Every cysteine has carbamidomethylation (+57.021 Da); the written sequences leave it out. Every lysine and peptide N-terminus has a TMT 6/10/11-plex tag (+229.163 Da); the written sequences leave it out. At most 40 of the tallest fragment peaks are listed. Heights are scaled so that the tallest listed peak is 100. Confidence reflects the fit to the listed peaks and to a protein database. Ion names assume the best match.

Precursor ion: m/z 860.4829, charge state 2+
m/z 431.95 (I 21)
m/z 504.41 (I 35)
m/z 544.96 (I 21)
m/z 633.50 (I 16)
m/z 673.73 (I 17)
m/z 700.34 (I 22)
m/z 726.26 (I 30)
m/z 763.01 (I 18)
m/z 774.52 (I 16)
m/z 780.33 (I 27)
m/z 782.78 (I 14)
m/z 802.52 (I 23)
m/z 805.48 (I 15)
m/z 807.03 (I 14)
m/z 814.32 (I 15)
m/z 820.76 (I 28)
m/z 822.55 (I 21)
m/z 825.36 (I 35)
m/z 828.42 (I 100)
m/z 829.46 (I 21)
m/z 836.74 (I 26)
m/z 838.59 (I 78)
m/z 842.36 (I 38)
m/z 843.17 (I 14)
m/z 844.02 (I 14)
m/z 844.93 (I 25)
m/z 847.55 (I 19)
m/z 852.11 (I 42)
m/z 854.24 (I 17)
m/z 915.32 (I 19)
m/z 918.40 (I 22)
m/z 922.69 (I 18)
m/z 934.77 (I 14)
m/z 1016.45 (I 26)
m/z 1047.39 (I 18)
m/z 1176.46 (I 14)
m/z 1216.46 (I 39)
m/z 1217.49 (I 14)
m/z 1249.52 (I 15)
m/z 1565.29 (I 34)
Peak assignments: 805.48: y5, 918.40: y6, 1047.39: y7, 431.95: b2, 915.32: b6, 1016.45: b7, 1216.46: b9, 1217.49: b9 M+1
First choice: DSLQELTAEQK
Chance of being right: 99%
Monoisotopic mass: 1718.9456 Da; Precursor mass error: +3.3 ppm; Share of listed intensity explained: 17%; Cleavages seen: 6 of 10; Observed mass: 1718.951 Da; Residues the ladder does not order: D1-S2, L3-Q4, A8-E9, Q10-K11

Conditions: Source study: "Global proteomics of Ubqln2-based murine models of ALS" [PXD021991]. Species in the dataset: Homo sapiens and Mus musculus. Digest: trypsin. Precursors were fragmented using CID. Low-resolution MS/MS; allow 0.5 m/z on fragment masses.